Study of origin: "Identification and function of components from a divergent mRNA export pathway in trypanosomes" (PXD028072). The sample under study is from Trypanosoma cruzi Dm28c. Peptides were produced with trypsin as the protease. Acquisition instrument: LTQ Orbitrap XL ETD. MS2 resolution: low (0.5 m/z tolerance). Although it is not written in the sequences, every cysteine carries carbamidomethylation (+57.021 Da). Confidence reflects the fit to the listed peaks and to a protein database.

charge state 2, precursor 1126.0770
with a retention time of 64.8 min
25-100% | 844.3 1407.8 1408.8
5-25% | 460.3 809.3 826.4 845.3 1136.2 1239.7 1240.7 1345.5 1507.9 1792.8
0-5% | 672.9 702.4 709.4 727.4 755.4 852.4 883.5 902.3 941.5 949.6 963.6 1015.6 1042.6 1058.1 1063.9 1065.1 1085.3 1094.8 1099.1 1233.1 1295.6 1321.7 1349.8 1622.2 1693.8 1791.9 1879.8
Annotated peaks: 460.3 (y4), 826.4 (b8-H2O), 844.3 (b8), 845.3 (b8 isotope), 941.5 (b9), 1239.7 (y12), 1407.8 (y14), 1791.9 (b18)
First choice: (+42.01)-TDIDGSNVPAPTNAALIVSPEK
Probability correct: 60%
Also possible: anything else - 40%